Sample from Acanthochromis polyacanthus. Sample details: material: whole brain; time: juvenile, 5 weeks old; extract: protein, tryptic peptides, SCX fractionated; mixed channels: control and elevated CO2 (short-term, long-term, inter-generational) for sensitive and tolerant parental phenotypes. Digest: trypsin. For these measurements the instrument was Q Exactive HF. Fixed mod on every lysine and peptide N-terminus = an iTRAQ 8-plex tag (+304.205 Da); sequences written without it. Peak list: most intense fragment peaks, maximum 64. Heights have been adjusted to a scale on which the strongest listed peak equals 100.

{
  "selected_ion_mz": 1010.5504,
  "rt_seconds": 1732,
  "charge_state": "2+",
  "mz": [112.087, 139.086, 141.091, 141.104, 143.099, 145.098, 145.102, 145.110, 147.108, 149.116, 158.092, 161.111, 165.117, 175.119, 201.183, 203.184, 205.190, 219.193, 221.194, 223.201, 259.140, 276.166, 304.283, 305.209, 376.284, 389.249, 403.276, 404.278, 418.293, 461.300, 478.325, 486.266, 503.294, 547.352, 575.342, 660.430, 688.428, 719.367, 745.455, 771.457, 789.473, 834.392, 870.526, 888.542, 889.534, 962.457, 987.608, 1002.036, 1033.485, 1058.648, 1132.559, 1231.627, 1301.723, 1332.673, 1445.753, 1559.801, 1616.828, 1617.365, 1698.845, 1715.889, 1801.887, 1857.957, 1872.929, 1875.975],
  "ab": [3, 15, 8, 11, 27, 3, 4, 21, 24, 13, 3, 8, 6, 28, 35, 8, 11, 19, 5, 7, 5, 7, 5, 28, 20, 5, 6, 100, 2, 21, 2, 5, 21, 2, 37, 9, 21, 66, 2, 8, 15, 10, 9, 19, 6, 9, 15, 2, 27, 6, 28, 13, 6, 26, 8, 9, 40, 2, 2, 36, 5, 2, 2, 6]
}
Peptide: VGNLTVVAQDSENLTR (confidence 99%)
PTMs: only the fixed ones; Calculated monoisotopic mass: 2019.0903 Da; Cleavages seen: 14 of 15; Neutral mass: 2019.086 Da; Stretches of unproven order: S11-E12
Peak identities: 112.087: R-NH3 immonium, 158.092: y1-NH3, 175.119: y1, 259.140: y2-NH3, 276.166: y2, 305.209: cleaved tag, 376.284: a1, 389.249: y3, 404.278: b1, 461.300: b2, 486.266: y4-NH3, 503.294: y4, 547.352: a3, 575.342: b3, 660.430: a4, 688.428: b4, 719.367: y6, 771.457: b5-H2O, 789.473: b5, 834.392: y7, 870.526: b6-H2O, 888.542: b6, 962.457: y8, 987.608: b7, 1002.036: p-NH3²⁺, 1033.485: y9, 1058.648: b8, 1132.559: y10, 1231.627: y11, 1301.723: b10, 1332.673: y12, 1445.753: y13, 1559.801: y14, 1616.828: y15